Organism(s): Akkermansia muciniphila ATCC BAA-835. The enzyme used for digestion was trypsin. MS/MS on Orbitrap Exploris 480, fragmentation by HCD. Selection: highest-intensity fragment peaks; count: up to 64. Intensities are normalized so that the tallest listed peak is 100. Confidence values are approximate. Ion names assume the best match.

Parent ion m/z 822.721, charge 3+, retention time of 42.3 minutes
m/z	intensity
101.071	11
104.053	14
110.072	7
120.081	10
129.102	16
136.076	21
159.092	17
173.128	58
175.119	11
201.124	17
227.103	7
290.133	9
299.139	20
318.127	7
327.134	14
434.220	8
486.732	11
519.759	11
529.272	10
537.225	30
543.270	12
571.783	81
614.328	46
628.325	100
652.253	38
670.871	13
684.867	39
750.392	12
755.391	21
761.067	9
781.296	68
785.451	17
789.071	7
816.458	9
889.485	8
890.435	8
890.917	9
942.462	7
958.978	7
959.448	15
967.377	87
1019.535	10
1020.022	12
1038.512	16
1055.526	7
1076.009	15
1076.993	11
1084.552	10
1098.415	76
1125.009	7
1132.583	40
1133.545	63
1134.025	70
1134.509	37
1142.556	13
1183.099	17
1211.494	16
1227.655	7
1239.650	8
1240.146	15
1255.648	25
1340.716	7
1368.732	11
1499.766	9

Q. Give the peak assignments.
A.
628.33	b11^2+
967.38	y8
571.78	b10^2+
1098.42	y9
781.30	y7
173.13	a2
684.87	b12^2+
652.25	y6
537.23	y5
1255.65	b11
159.09	immonium W
201.12	b2
1211.49	y10
1076.01	y18^2+
104.05	immonium M
1142.56	b10
543.27	b9^2+
750.39	b13^2+
175.12	y1
486.73	b8^2+
1368.73	b12
120.08	immonium F
290.13	int MW-28
1499.77	b13
890.44	y15^2+
434.22	y4
110.07	immonium H
1125.01	y19-17^2+
1227.66	a11
318.13	int MW

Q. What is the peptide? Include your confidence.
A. {"TVDSFHRELGLIMWEDCGMAR": 0.99}